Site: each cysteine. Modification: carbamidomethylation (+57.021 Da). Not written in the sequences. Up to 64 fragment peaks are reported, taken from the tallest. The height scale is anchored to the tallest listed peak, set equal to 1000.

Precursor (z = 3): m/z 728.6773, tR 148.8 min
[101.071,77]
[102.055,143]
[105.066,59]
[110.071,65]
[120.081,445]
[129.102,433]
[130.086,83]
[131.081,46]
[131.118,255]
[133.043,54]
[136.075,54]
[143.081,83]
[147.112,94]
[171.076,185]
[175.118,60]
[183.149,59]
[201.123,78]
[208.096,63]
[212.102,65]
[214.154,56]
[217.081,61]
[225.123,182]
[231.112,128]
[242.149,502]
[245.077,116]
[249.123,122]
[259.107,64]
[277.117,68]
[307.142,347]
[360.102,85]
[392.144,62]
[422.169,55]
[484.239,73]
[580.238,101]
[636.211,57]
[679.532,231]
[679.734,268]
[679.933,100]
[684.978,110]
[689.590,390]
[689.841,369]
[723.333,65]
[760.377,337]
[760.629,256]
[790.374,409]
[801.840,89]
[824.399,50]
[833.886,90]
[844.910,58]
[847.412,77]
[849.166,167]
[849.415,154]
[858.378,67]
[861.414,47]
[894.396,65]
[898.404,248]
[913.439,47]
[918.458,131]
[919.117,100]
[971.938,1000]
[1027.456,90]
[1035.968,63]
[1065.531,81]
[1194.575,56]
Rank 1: IQFEDEDIEFKPLSADCK, probability 0.99
Molecular formula: C96H146N22O34S
Source protein: BMA-UNC-112 (bma-unc-112, A0A0K0J7L2)
Residues: 664-681
Protein's organism: Brugia malayi
Order not shown by the fragments: D5-I8, F10-K11, P12-L13, S14-A15
Fragment matches:
ion	m/z
y16^2	971.938
b2	242.149
F immonium	120.081
y1-H2O	129.102
y7	790.374
y2	307.142
y15^2	898.404
b2-NH3	225.123
E immonium	102.055
internal-FE-CO	249.123
internal-ED	245.077
y5	580.238
y1	147.112
y14^2	833.886
y17-NH3^2	1027.456
internal-DED	360.102
y1-NH3	130.086
y9	1065.531
internal-LS	201.123
Q immonium	101.071
internal-PLSAD	484.239
internal-FE	277.117
internal-FE-H2O	259.107
y17^2	1035.968
internal-FED	392.144
internal-ED-CO	217.081
y10	1194.575
a2	214.154
y3	422.169
C(cam) immonium	133.043

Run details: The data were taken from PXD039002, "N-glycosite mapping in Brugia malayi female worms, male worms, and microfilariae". The sample was prepared from Brugia malayi. Sample conditions: material: whole worms; time: adult male; treatment: PNGase F deglycosylation in 18O water; extract: total tryptic peptides (no enrichment). Protein digestion was performed with trypsin. Spectra were acquired on Q Exactive.